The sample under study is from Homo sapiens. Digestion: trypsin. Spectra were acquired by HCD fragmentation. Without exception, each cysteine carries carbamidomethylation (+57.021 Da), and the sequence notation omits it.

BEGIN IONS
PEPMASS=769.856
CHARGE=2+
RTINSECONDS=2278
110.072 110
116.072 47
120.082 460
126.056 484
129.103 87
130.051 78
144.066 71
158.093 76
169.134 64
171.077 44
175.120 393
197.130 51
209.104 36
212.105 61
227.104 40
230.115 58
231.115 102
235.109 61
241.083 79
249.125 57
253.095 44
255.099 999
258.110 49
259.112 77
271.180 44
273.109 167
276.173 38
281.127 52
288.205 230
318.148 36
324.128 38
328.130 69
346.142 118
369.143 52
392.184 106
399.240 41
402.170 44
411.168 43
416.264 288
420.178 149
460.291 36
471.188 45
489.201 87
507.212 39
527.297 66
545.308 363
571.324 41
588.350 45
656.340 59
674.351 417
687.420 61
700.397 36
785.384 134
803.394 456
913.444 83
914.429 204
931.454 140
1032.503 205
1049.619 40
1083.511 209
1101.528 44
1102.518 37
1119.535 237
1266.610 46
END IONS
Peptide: [Acetyl]-TEFSTQEEEQLR, high
Matched intensity: 72% | Bonds covered: 11 of 11 | Organism: Homo sapiens | Precursor neutral mass: 1537.697 Da
Peak labels: 116.07 is a1, 120.08 is immonium F, 144.07 is b1, 158.09 is y1-NH3, 175.12 is y1, 212.11 is int(TQ-H2O), 230.12 is int(TQ), 235.11 is int(FS), 255.10 is b2-H2O, 258.11 is int(QE), 271.18 is y2-NH3, 273.11 is b2, 288.21 is y2, 392.18 is a3, 399.24 is y3-NH3, 402.17 is b3-H2O, 416.26 is y3, 420.18 is b3, 489.20 is b4-H2O, 507.21 is b4, 527.30 is y4-H2O, 545.31 is y4, 656.34 is y5-H2O, 674.35 is y5, 785.38 is y6-H2O, 803.39 is y6, 913.44 is y7-H2O, 914.43 is y7-NH3, 931.45 is y7, 1032.50 is y8, 1101.53 is y9-H2O, 1102.52 is y9-NH3, 1119.54 is y9, 1266.61 is y10